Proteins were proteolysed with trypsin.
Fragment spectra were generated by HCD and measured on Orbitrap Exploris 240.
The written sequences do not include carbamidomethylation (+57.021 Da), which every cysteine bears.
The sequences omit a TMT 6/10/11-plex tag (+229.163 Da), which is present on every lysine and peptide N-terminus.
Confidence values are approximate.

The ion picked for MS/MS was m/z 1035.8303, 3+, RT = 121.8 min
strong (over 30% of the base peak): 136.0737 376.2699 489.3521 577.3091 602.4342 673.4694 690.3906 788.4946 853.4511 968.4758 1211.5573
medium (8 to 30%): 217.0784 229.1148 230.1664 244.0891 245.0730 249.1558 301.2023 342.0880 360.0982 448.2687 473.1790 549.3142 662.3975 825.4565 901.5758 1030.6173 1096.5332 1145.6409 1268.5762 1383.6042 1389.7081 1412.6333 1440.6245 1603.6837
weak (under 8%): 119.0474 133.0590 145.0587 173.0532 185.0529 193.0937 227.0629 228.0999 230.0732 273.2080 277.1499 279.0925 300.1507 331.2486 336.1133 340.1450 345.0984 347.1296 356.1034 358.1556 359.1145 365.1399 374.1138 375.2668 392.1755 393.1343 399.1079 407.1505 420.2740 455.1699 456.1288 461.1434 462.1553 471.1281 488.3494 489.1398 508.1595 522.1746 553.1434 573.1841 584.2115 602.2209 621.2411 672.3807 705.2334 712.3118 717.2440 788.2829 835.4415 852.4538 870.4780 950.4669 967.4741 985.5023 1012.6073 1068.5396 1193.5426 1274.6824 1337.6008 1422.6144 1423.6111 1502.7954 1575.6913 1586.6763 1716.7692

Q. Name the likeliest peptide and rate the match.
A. AFELYDQDGN[Deamidated]GYIDEN[Deamidated]ELDALLK [high, 99%]

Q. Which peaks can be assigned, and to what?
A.
136.0737: Y immonium
145.0587: internal-DG-CO
173.0532: internal-DG
217.0784: internal-DE-CO
227.0629: internal-DE-H2O
229.1148: internal-ID
230.0732: internal-GN[Deamidated]G
230.1664: intact tag
244.0891: internal-DQ
245.0730: internal-DE
249.1558: internal-LY-CO
273.2080: a1
277.1499: internal-LY
279.0925: internal-YD
300.1507: internal-LDA
301.2023: b1
336.1133: internal-N[Deamidated]GY
340.1450: internal-IDE-H2O
342.0880: internal-DEN[Deamidated]-H2O
345.0984: internal-DGN[Deamidated]G
356.1034: internal-EN[Deamidated]E-H2O
358.1556: internal-IDE
359.1145: internal-DQD
360.0982: internal-DEN[Deamidated]
374.1138: internal-EN[Deamidated]E
376.2699: y1
392.1755: internal-LYD
393.1343: internal-GN[Deamidated]GY
407.1505: internal-YDQ
420.2740: a2
448.2687: b2
473.1790: internal-IDEN[Deamidated]
489.1398: internal-DEN[Deamidated]E
489.3521: y2
522.1746: internal-YDQD
549.3142: a3
577.3091: b3
602.4342: y3
662.3975: a4
672.3807: b4-H2O
673.4694: y4
690.3906: b4
788.4946: y5
825.4565: a5
835.4415: b5-H2O
853.4511: b5
901.5758: y6
950.4669: b6-H2O
968.4758: b6
1012.6073: y7-H2O
1030.6173: y7
1068.5396: a7
1096.5332: b7
1145.6409: y8
1193.5426: b8-H2O
1211.5573: b8
1268.5762: b9
1274.6824: y9
1383.6042: b10
1389.7081: y10
1412.6333: a11
1422.6144: b11-H2O
1423.6111: b11-H2O 13C
1440.6245: b11
1502.7954: y11
1575.6913: a12
1603.6837: b12
1716.7692: b13

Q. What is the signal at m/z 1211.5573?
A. The ion b8 gives the peak at m/z 1211.5573; it corresponds to the first 8 residues (AFELYDQD), charge 1+.

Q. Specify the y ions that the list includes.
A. y1, y2, y3, y4, y5, y6, y7, y8, y9, y10 and y11.

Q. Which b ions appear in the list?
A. b1, b2, b3, b4, b5, b6, b7, b8, b9, b10, b11, b12 and b13.